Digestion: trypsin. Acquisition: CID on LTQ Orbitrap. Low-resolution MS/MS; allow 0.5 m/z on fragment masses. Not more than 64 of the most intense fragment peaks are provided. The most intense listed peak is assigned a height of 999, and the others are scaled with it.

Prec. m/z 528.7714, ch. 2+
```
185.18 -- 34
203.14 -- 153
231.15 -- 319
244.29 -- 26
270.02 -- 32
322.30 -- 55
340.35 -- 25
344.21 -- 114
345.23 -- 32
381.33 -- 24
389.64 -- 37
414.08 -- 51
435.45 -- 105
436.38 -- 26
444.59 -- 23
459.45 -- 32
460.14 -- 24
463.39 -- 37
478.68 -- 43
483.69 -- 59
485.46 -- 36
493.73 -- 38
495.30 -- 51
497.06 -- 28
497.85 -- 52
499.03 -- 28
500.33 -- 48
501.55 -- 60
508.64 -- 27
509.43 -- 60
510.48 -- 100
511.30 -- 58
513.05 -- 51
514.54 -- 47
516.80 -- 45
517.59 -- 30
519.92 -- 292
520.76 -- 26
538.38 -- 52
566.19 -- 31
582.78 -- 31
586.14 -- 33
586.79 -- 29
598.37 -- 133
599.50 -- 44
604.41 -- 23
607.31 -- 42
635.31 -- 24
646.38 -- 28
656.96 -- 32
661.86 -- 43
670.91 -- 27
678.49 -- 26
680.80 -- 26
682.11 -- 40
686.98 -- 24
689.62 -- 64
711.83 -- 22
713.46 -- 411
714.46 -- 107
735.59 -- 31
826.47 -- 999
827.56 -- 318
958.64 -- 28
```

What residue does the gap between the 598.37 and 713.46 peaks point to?
The difference is 115.09, which corresponds to aspartate (D), residue mass 115.03.

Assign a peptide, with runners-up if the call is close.
TEIDYLFR
Probability correct: 0.99
Alternatives: none

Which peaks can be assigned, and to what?
203.14 = a(2) | 231.15 = b(2) | 322.30 = y(2) | 344.21 = b(3) | 435.45 = y(3) | 436.38 = y(3)+i | 519.92 = precursor-H2O^2 | 598.37 = y(4) | 599.50 = y(4)+i | 713.46 = y(5) | 714.46 = y(5)+i | 826.47 = y(6) | 827.56 = y(6)+i

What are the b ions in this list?
b2 and b3.

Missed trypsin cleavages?
Zero missed sites.

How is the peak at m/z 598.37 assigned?
That's y(4) at m/z 598.37, in other words the last 4 residues (YLFR), charge 1+.

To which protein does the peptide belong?
Inosineuridine preferring nucleoside hydrolase family protein (ACA1_391430, L8GQ41), residues 200 to 207; it is shared, with other genes numbering 1.